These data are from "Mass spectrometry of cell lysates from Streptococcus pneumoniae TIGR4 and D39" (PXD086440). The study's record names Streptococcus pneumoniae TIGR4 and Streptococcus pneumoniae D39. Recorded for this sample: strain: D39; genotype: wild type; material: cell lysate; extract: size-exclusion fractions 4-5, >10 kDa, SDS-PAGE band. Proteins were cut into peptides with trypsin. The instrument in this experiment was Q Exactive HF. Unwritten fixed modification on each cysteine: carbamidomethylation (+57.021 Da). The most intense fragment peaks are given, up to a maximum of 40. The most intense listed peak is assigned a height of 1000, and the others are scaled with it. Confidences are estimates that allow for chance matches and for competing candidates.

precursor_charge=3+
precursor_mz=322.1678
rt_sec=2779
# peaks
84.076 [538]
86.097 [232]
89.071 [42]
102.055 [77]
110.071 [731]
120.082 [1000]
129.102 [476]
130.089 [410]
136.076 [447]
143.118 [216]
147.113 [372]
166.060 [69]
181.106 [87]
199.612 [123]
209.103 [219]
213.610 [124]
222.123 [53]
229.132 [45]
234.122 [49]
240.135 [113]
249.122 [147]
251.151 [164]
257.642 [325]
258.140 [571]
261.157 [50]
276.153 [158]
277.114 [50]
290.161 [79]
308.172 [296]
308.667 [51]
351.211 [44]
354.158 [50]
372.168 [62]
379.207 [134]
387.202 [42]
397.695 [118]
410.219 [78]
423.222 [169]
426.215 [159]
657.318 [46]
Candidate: GLHAYFEK - 99%
Modified residues: none
Monoisotopic mass: 963.4814 Da
Intensity explained: 74%
Backbone bonds with an ion: 6 of 7
Protein: Aminopeptidase (pepN, A0A0H2ZN13)
Species: Streptococcus pneumoniae
Order not shown by the fragments: G1-L2
What each peak is: 86.10 is Imm-L/I, 102.06 is Imm-E, 110.07 is Imm-H, 120.08 is Imm-F, 129.10 is y1-H2O, 130.09 is y1-NH3, 136.08 is Imm-Y, 143.12 is a2, 147.11 is y1, 181.11 is b4-H2O(2+), 209.10 is HA internal, 251.15 is LH internal, 258.14 is y2-H2O, 276.15 is y2, 290.16 is b3-H2O, 308.17 is b3, 351.21 is a4, 372.17 is HAY internal, 379.21 is b4, 397.70 is y6(2+), 423.22 is y3, 657.32 is y5